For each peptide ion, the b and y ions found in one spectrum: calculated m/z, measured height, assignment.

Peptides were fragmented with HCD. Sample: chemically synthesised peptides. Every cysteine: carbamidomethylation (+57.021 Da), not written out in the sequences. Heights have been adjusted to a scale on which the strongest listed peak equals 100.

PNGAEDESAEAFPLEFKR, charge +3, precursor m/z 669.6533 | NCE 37
175.1190/20 y_1
212.1030/7 b_2
269.1244/7 b_3
303.2139/4 y_2
340.1616/4 b_4
346.7081/2 y_5^2+
395.2345/24 y_6^2+
450.2823/14 y_3
468.7687/3 y_7^2+
469.2041/11 b_5
579.3250/20 y_4
584.2311/12 b_6
692.4090/21 y_5
713.2737/7 b_7
789.4617/100 y_6
800.3057/7 b_8
871.3428/8 b_9
936.5302/18 y_7
1000.3854/8 b_10
1007.5673/13 y_8
1071.4225/4 b_11
1136.6099/6 y_9
1207.6470/4 y_10
1294.6790/2 y_11

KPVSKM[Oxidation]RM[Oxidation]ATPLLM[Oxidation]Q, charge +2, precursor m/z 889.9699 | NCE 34
147.0764/24 y_1
226.1550/17 b_2
294.1118/100 y_2
325.2234/36 b_3
407.1959/32 y_3
412.2554/15 b_4
520.2800/5 y_4
540.3504/9 b_5
581.8072/9 b_10^2+
617.3327/71 y_5
630.3336/7 b_11^2+
686.8756/26 b_12^2+
687.3858/13 b_6
718.3804/9 y_6
743.4177/32 b_13^2+
1061.5594/7 b_9
1162.6071/14 b_10
1372.7439/10 b_12
1485.8280/9 b_13

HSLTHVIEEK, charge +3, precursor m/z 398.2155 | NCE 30
147.1128/37 y_1
225.0982/20 b_2
276.1554/42 y_2
288.6481/100 b_5^2+
338.1823/67 b_3
377.7083/11 y_6^2+
394.7243/25 b_7^2+
405.1980/20 y_3
428.2322/10 y_7^2+
439.2299/29 b_4
459.2456/40 b_8^2+
484.7742/6 y_8^2+
518.2820/66 y_4
523.7669/16 b_9^2+
528.2902/25 y_9^2+
576.2889/43 b_5
617.3505/40 y_5
675.3573/14 b_6
754.4094/7 y_6
855.4570/6 y_7

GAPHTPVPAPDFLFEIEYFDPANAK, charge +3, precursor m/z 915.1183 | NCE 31
147.1128/20 y_1
218.1499/5 y_2
226.1186/5 b_3
332.1928/10 y_3
379.2032/21 b_8^2+
464.2252/14 b_5
500.2827/100 y_5
520.7616/5 b_11^2+
594.2958/18 b_12^2+
615.3097/30 y_6
650.8379/18 b_13^2+
660.3464/23 b_7
724.3721/11 b_14^2+
757.3992/7 b_8
762.3781/36 y_7
788.8934/21 b_15^2+
828.4363/26 b_9
845.4354/11 b_16^2+
852.4194/33 y_14^2+
925.4414/45 y_8
1054.4840/39 y_9
1092.0385/36 y_19^2+
1167.5681/26 y_10
1187.5844/13 b_12
1300.6685/12 b_13
1443.6791/11 y_12

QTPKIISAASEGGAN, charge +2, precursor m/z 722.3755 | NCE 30
133.0608/100 y_1
204.0979/56 y_2
230.1135/69 b_2
261.1194/24 y_3
318.1408/47 y_4
447.1834/22 y_5
455.2613/4 b_4
455.7715/10 b_9^2+
499.2875/7 b_10^2+
534.2155/29 y_6
563.8088/10 b_11^2+
568.3453/19 b_5
592.3195/24 b_12^2+
605.2526/14 y_7
607.8224/22 y_13^2+
620.8303/26 b_13^2+
676.2897/10 y_8
681.4294/64 b_6
763.3217/16 y_9
768.4614/23 b_7
839.4985/12 b_8
910.5356/32 b_9
997.5677/17 b_10
1126.6102/15 b_11
1183.6317/11 b_12
1214.6376/36 y_13
1240.6532/14 b_13
1311.6903/6 b_14

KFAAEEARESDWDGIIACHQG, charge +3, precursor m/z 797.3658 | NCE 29
204.0979/36 y_2
276.1707/38 b_2
341.1568/94 y_3
347.2078/20 b_3
418.2449/11 b_4
501.1874/50 y_4
547.2875/9 b_5
572.2245/71 y_5
617.7886/51 b_11^2+
676.3301/12 b_6
685.3086/62 y_6
710.8282/6 b_12^2+
768.3417/45 b_13^2+
798.3927/8 y_7
853.3945/78 b_15^2+
855.4141/52 y_8
857.8837/23 y_15^2+
909.9365/25 b_16^2+
922.4050/11 y_16^2+
945.4550/35 b_17^2+
970.4411/17 y_9
986.9263/17 y_17^2+
1022.4449/36 y_18^2+
1025.4703/21 b_18^2+
1057.9635/100 y_19^2+
1093.9999/30 b_19^2+
1131.4977/95 y_20^2+
1156.5204/16 y_10

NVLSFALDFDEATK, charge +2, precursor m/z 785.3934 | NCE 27
147.1128/70 y_1
214.1186/99 b_2
327.2027/82 b_3
622.2957/29 y_11^2+
825.3625/44 y_7
938.4465/45 y_8
1009.4836/76 y_9
1156.5521/56 y_10
1243.5841/89 y_11
1356.6682/100 y_12

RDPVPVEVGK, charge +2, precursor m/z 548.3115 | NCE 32
147.1128/26 y_1
204.1343/75 y_2
272.1353/34 b_2
283.1583/18 b_5^2+
303.2027/44 y_3
332.6925/5 b_6^2+
369.1881/1 b_3
397.2138/8 b_7^2+
432.2453/12 y_4
446.7480/1 b_8^2+
468.2565/49 b_4
475.2587/1 b_9^2+
531.3137/2 y_5
565.3093/2 b_5
628.3665/23 y_6
664.3777/28 b_6
727.4349/1 y_7
793.4203/100 b_7
824.4876/12 y_8
892.4887/28 b_8
939.5146/1 y_9
949.5101/20 b_9

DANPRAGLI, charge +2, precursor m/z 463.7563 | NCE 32
132.1019/15 y_1
187.0713/18 b_2
245.1860/3 y_2
301.1143/3 b_3
313.7029/6 y_6^2+
529.3456/4 y_5
554.2681/2 b_5
625.3052/1 b_6
626.3984/100 y_6
682.3267/8 b_7
740.4413/33 y_7
795.4108/11 b_8

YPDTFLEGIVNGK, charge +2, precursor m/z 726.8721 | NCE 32
147.1128/13 y_1
204.1343/56 y_2
261.1234/28 b_2
318.1772/100 y_3
376.1503/35 b_3
417.2456/72 y_4
477.1980/24 b_4
530.3297/11 y_5
587.3511/100 y_6
624.2664/12 b_5
645.3405/97 y_12^2+
716.3937/98 y_7
737.3505/10 b_6
829.4778/92 y_8
866.3931/8 b_7
923.4146/15 b_8
976.5462/63 y_9
1036.4985/14 b_9
1077.5939/55 y_10
1135.5670/7 b_10
1192.6208/78 y_11
1249.6100/2 b_11
1289.6736/25 y_12

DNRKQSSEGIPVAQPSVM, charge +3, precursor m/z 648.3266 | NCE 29
150.0583/39 y_1
230.0771/1 b_2
249.1267/29 y_2
336.1588/4 y_3
386.1783/4 b_3
433.2115/67 y_4
501.7336/4 b_9^2+
558.2756/49 b_10^2+
561.2701/2 y_5
606.8020/18 b_11^2+
642.3318/28 b_5
656.3362/86 b_12^2+
691.8548/56 b_13^2+
729.3638/2 b_6
755.8840/100 b_14^2+
816.3959/2 b_7
828.4284/4 y_8
847.9265/10 b_16^2+
897.4607/3 b_17^2+
1002.4599/3 b_9
1115.5439/34 b_10